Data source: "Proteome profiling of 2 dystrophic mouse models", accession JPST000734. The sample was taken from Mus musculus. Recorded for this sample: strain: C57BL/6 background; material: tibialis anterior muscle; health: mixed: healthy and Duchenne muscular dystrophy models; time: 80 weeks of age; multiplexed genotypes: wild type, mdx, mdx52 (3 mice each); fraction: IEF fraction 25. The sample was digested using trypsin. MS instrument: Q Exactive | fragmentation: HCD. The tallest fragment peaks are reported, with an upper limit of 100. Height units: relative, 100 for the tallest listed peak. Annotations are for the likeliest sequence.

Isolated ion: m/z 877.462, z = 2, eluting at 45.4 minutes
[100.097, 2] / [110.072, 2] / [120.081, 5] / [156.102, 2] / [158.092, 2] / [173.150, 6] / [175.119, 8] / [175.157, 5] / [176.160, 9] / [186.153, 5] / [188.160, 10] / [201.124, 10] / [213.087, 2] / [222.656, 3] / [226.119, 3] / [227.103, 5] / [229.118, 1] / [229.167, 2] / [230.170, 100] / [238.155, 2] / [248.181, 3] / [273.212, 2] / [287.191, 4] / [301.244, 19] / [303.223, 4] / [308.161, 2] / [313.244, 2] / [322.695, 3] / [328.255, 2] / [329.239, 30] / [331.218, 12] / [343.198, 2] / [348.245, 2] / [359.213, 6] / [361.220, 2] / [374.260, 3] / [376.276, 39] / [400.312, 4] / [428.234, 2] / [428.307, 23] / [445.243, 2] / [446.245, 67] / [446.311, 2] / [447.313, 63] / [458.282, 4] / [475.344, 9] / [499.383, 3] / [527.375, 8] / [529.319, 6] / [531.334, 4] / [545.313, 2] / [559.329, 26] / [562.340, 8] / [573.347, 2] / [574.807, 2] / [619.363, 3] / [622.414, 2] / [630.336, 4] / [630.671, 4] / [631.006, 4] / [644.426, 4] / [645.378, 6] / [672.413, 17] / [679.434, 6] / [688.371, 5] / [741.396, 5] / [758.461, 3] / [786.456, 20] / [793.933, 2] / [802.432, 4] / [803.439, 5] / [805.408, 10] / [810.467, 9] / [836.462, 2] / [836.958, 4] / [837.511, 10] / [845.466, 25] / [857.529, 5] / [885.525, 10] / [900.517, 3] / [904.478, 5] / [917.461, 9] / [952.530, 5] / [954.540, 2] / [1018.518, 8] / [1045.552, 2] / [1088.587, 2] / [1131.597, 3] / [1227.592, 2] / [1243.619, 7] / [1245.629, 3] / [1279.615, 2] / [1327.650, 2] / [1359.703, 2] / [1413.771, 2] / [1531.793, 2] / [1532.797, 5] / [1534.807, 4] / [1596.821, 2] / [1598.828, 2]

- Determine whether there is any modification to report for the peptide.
  Affirmative: a TMT 6/10/11-plex tag on the N-terminus, carbamidomethylation on C7, oxidation on M8 and a TMT 6/10/11-plex tag on K11.

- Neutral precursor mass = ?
  Applying (m/z − 1.00728) × 2 yields 1752.909 Da.

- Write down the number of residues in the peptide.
  Number of residues: 11.

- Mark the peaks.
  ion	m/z
cleaved tag	230.170
b2	446.245
y2	447.313
y1	376.276
b3	559.329
precursor-CH4SO(2+)	845.466
b5	786.456
b4	672.413
b1	331.218
y5-CH4SO	805.408
b6	885.525
y7-CH4SO	1018.518
y3	562.340
b9-CH4SO	1243.619
y4-CH4SO	645.378
y6-CH4SO	904.478
a6	857.529
a1	303.223
a3	531.334
y8-CH4SO	1131.597
a5	758.461
b7	1045.552
b2-H2O	428.234
y3-NH3	545.313

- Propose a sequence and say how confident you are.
  [TMT6plex]-TDLLNVC[Carbamidomethyl]M[Oxidation]DAK[TMT6plex] (99%)

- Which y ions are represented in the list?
  y1, y2 and y3.

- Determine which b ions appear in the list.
  b1, b2, b3, b4, b5, b6 and b7.

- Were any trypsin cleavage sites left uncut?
  Missed sites: 0.